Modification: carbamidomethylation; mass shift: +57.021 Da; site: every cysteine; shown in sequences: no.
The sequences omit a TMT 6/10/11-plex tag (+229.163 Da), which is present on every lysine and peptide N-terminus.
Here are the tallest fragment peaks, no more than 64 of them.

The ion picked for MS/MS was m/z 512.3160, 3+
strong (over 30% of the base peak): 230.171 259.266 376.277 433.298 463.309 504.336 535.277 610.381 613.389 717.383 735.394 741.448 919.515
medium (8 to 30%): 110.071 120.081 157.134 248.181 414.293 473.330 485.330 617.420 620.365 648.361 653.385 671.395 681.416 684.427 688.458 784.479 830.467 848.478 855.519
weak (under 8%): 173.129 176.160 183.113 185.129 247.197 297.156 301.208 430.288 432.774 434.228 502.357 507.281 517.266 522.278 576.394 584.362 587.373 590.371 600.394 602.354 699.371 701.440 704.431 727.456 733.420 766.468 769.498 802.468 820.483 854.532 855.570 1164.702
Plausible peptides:
1) AIAQAGLAFSK, 99%
PTMs: only the fixed ones; Bond coverage: 10 of 10; Source protein: Putative ADP-ribose pyrophosphatase YjhB (yjhB, C0SPC3); Protein's organism: Bacillus subtilis; Measured neutral mass: 1533.926 Da
Fragment matches:
120.081  imm. F
230.171  tag ion
301.208  b1
376.277  y1
414.293  b2
463.309  y2
485.330  b3
610.381  y3
613.389  b4
681.416  y4
684.427  b5
741.448  b6
854.532  b7

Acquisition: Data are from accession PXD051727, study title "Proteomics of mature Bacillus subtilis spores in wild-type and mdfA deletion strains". Species: Bacillus subtilis PY79. Conditions of this sample: strain: PY79; material: mature spores; extract: high pH reversed-phase peptide fraction; fraction: 7. Proteins were digested with trypsin. Instrument used: Orbitrap Fusion.